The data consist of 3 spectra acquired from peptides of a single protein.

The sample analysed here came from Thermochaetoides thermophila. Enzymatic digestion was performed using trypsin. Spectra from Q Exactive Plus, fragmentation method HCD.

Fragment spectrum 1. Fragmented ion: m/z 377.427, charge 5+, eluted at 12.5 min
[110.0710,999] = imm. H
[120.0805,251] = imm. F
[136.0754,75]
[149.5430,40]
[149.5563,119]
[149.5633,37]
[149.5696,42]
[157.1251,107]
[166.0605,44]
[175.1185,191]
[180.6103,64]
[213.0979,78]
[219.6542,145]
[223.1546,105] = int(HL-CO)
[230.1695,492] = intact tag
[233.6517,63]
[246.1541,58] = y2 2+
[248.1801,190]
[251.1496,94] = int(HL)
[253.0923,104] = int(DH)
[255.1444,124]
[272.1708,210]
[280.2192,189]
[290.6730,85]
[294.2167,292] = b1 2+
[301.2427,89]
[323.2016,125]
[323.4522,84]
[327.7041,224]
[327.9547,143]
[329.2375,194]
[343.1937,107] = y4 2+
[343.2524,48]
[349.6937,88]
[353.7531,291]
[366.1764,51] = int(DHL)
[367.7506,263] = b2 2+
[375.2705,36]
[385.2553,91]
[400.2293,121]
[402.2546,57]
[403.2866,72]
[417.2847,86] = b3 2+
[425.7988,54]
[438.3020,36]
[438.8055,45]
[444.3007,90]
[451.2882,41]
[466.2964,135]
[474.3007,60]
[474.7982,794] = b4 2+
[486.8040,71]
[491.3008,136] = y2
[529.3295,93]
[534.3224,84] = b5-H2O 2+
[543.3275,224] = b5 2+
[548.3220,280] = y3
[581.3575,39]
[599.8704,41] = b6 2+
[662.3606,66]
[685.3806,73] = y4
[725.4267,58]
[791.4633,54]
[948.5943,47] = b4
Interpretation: (+229.16)-K(+229.16)FVDHLHGN(+0.98)K(+229.16) (prob. 0.99)

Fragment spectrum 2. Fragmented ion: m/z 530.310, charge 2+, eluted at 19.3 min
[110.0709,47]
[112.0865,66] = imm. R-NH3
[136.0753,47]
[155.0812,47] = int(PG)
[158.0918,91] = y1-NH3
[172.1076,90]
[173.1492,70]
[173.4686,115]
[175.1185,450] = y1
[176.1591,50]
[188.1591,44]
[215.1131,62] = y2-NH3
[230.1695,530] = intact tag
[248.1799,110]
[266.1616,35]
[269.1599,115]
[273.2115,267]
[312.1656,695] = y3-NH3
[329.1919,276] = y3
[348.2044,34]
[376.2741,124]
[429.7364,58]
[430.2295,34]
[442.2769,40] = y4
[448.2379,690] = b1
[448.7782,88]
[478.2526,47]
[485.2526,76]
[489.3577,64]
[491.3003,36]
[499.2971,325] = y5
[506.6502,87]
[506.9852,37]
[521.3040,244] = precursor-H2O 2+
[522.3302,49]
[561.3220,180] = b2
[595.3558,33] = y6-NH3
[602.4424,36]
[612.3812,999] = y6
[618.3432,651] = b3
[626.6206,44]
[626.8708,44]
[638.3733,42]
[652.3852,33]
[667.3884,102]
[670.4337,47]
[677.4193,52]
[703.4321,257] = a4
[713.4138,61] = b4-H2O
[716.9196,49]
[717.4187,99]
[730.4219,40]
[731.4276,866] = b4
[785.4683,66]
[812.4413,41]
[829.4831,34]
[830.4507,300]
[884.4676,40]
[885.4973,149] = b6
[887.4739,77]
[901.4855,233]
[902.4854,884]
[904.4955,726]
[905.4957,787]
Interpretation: (+229.16)-W(+31.99)LGLPGR (prob. 0.90)

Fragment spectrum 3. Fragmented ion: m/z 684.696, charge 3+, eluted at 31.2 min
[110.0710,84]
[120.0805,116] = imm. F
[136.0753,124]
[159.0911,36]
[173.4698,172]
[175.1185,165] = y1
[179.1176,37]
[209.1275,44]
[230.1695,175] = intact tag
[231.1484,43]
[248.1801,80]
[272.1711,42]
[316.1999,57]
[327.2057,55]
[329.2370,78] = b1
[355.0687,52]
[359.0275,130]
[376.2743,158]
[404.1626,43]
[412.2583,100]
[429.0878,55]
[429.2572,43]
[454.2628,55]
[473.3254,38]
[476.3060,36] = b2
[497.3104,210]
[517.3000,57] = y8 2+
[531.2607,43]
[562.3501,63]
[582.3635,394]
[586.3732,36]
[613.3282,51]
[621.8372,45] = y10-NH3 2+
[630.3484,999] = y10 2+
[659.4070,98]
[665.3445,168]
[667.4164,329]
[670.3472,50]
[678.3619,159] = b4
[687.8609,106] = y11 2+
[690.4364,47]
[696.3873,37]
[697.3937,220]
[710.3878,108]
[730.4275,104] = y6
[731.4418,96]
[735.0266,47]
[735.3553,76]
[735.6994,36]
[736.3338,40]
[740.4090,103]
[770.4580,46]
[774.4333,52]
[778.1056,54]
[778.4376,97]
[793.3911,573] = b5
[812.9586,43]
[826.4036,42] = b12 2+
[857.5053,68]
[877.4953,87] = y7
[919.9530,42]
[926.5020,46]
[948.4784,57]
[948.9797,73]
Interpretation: (+229.16)-VFSN(+0.98)DPERFPMTLLR (prob. 0.98)

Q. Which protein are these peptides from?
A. Probable alpha/beta-glucosidase agdC (CTHT_0050770, G0SD45, Chaetomium thermophilum).

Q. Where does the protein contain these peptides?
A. VFSNDPERFPMTLLR (330-344), KFVDHLHGNK (345-354), WLGLPGR (522-528).

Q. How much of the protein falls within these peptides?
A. They cover 32 of 926 residues (3%).